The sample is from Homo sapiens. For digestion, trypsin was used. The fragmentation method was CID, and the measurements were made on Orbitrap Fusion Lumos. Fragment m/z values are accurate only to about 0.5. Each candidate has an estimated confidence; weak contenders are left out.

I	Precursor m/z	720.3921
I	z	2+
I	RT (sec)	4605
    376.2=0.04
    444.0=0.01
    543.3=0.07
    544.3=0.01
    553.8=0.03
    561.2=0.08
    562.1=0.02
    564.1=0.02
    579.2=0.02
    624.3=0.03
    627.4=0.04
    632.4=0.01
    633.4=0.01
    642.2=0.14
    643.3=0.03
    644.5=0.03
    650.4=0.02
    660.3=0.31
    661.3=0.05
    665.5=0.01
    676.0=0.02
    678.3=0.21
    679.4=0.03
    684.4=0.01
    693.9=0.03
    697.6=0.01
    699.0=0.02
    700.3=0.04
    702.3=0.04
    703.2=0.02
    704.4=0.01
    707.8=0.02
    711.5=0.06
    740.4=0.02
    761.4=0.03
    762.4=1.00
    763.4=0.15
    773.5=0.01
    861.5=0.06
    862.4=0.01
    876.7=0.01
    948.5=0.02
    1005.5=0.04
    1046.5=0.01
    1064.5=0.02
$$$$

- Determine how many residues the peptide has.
  12 residues long.

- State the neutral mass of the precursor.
  M = (m/z − 1.00728) × 2 = 1438.770 Da.

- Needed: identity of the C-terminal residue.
  K (lysine).

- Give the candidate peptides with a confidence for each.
  VSFTGSVPTGMK(+229.16) (very strong, 99%)

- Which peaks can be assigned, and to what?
  y1 376.2, y9(2+) 553.8, b6-18 561.2, b6-18 13C 562.1, b6 579.2, y10(2+) 627.4, b7-18 660.3, b7-18 13C 661.3, b7 678.3, b7 13C 679.4, precursor-18(2+) 711.5, y5 762.4, y5 13C 763.4, y6 861.5, y6 13C 862.4, y8 1005.5, b11 1064.5